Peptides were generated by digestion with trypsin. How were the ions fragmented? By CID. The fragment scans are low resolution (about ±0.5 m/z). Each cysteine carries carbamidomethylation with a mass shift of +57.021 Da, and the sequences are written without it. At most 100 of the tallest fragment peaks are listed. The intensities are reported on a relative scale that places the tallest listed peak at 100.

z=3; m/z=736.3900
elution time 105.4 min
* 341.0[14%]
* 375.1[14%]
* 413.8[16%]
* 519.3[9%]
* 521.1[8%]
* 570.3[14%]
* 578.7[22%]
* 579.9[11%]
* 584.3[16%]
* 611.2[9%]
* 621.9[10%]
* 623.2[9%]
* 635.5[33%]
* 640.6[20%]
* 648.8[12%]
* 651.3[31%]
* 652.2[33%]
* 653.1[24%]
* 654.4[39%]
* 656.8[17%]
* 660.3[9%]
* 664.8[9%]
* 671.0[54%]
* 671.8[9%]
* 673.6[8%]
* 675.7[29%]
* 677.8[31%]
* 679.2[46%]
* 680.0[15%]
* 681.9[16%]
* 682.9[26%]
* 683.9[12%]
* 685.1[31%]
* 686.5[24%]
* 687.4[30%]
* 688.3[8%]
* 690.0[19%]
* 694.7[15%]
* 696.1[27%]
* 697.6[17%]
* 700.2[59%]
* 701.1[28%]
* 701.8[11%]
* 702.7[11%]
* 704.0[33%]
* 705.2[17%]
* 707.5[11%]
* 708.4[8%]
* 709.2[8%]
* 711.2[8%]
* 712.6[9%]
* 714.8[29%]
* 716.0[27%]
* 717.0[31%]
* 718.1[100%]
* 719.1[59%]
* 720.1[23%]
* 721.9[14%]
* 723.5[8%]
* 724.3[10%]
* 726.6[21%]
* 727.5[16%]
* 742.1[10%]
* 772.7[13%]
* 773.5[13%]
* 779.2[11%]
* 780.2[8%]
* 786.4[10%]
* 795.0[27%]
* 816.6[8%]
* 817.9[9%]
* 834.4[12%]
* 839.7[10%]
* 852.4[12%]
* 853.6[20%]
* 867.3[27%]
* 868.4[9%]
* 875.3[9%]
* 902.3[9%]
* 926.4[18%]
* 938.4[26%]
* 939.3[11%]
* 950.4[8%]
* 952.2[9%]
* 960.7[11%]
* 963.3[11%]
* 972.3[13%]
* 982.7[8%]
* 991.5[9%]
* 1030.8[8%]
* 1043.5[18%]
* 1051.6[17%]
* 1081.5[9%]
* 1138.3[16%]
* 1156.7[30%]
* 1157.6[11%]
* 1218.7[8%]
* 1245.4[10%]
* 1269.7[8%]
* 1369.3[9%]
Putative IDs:
* LPLVFTSLGDILASEFEEAR - 0.99
Modifications: none; Molecular formula: C101H159N23O32; Theoretical neutral mass: 2206.1522 Da; Mass error: -1.8 ppm; Explained intensity: 17%; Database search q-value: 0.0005; Stretches of unproven order: L1-D10, S14-E15, E18-R20
Fragment ions:
y3: 375.1
y5: 651.3
y7: 867.3
y8: 938.4
y9: 1051.6
b10: 1043.5
b11: 1156.7
b12: 1269.7
b12^2: 635.5
b13^2: 671.0
b15^2: 779.2
b16^2: 852.4
y7 iso1: 868.4
y8 iso1: 939.3
b11 iso1: 1157.6